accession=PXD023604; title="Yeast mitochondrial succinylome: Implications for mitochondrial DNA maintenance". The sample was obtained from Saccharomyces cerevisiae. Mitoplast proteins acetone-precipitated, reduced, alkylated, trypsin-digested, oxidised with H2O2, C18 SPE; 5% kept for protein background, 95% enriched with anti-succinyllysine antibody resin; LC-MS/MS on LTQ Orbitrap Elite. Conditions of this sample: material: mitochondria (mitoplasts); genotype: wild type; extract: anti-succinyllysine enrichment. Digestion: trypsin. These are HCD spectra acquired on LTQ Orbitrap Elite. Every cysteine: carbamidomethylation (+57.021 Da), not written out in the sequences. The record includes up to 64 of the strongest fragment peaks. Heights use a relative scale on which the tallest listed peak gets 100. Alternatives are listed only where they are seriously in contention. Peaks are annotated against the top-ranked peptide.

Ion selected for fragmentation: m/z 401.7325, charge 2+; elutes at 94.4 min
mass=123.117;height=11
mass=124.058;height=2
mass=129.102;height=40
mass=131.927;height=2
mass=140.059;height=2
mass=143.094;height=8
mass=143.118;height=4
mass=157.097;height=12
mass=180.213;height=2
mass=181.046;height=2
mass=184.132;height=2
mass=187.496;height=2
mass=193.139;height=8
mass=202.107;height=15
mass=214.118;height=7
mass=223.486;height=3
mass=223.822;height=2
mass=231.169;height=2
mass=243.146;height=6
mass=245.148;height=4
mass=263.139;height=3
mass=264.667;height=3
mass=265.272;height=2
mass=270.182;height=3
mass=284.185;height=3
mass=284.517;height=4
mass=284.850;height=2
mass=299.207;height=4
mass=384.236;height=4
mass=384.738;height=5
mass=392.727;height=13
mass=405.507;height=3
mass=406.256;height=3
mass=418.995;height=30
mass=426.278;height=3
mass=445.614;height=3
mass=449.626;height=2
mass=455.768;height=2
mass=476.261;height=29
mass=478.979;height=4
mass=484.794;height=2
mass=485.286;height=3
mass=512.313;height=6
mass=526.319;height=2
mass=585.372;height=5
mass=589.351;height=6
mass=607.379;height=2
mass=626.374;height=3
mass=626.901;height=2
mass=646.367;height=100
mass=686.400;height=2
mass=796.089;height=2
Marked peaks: y2 = 263.139 | y4 = 476.261 | y5 = 589.351 | y6 = 646.367 | b2 = 157.097 | b3 = 214.118 | a2 = 129.102 | parent-H2O^2+ = 392.727 | internal VGL = 270.182 | internal GLGR = 384.236
Rank 1: GVGLGRPF [90%]
Modified residues: none; Mass error: +0.9 ppm; Explained intensity: 55%; Source protein: L-lactate dehydrogenase (cytochrome) (CYB2, P00175); Residues: 508-515; Organism: Saccharomyces cerevisiae; Precursor neutral mass: 801.450 Da; Specificity: one end was not made by the enzyme; Order not shown by the fragments: G1-V2, G5-R6, P7-F8